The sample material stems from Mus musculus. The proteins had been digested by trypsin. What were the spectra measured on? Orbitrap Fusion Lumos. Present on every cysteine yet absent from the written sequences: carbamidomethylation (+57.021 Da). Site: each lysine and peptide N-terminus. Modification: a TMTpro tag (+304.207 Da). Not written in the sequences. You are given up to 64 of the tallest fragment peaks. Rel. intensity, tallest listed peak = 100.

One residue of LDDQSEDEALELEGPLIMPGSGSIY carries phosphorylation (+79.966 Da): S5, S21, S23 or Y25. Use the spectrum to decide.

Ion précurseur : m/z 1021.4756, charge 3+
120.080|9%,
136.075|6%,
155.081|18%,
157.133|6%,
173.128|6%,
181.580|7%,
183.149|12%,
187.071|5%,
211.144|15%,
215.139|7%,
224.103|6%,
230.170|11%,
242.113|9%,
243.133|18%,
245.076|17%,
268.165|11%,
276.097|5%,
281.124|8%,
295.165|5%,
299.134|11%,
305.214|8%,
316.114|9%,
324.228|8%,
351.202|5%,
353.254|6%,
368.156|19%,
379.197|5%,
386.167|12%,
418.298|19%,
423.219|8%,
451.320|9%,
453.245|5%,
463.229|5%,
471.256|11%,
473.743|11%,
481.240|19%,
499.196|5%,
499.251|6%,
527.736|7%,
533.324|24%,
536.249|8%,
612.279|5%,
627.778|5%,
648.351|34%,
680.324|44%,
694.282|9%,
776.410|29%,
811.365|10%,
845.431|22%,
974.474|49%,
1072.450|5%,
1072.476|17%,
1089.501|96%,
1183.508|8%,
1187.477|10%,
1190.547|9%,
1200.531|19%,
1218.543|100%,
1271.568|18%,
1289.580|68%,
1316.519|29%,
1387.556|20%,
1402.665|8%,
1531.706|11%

The signal assigned to y7+ at 680.324, b8+ at 1316.519 and b9+ at 1387.556 is compatible with S5 and not with S21. Fits S5, not S23: y7+ at 680.324, b8+ at 1316.519 and b9+ at 1387.556. What is seen for y7+ at 680.324, b8+ at 1316.519 and b9+ at 1387.556 fits S5 and does not fit Y25. The position is S5, as in LDDQS[+79.9663]EDEALELEGPLIMPGSGSIY.

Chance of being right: 99%
Fragment matches: 1218.543: b8-H3PO4+; 1089.501: b7-H3PO4+; 1289.580: b9-H3PO4+; 974.474: b6-H3PO4+; 680.324: y7+; 648.351: b3+; 1316.519: b8+; 776.410: b4+; 533.324: b2+; 845.431: b5-H3PO4+; 1387.556: b9+; 418.298: b1+; 155.081: int(GP); 243.133: int(LE); 245.076: int(ED); 211.144: int(PL); 183.149: int(PL-CO); 386.167: int(PGSGS); 1531.706: b11-H3PO4+; 299.134: int(PGSG); 268.165: int(GPL); 811.365: y8+; 1187.477: b7+; 316.114: int(DEA); 242.113: int(PGS); 324.228: int(PLI); 1402.665: b10-H3PO4+; 305.214: whole tag; 215.139: int(LE-CO); 499.251: int(PGSGSI); 136.075: imm. Y; 224.103: int(PGS-H2O); 295.165: y2+; 1072.450: b6+; 187.071: int(EG)